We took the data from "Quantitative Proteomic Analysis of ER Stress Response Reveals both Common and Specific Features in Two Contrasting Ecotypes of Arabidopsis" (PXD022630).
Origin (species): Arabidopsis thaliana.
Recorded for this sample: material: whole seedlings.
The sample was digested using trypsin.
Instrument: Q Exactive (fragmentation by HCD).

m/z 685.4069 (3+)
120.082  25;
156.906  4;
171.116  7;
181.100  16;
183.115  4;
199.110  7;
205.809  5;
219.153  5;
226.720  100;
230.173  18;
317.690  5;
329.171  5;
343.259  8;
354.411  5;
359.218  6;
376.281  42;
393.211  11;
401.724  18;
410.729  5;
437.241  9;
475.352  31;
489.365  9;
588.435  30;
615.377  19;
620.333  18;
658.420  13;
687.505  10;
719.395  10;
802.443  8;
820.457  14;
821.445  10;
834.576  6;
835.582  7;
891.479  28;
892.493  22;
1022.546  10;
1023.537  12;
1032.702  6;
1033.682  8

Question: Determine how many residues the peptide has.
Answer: It has 14 residues.

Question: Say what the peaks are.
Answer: 376.28 is y1; 475.35 is y2; 588.44 is y3; 687.51 is y4; 834.58 is y5; 359.22 is b1; 620.33 is b3; 719.40 is b4; 820.46 is b5; 891.48 is b6; 1022.55 is b7; 802.44 is b5-H2O; 171.12 is internal PT-CO; 181.10 is internal PT-H2O; 199.11 is internal PT; 120.08 is imm(F); 230.17 is intact tag; 835.58 is y5 M+1; 892.49 is b6 M+1; 1023.54 is b7 M+1

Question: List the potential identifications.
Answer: (+229.16)-EFNVTAMPTFVLVK(+229.16) [99%]